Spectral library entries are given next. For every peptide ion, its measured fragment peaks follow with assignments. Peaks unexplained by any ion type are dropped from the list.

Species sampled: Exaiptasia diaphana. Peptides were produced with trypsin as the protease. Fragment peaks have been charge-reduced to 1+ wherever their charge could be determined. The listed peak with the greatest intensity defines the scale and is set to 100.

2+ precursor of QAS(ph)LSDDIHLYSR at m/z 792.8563
172.108 6 a2
175.119 6 y1
182.092 7 b2-H2O
200.103 8 b2
262.151 20 y2
269.124 9 b3-H3PO4
382.210 5 b4-H3PO4
425.214 42 y3
538.298 39 y4
609.809 11 y10++
675.357 55 y5
788.442 36 y6
903.470 26 y7
1018.495 37 y8
1030.381 8 b9-NH3
1087.510 5 y9-H2O
1105.527 98 y9
1143.476 6 b10-NH3
1218.607 24 y10
1287.632 100 y11-H3PO4
1358.673 16 y12-H3PO4
1385.608 15 y11
Confidence in the match: very high, 99%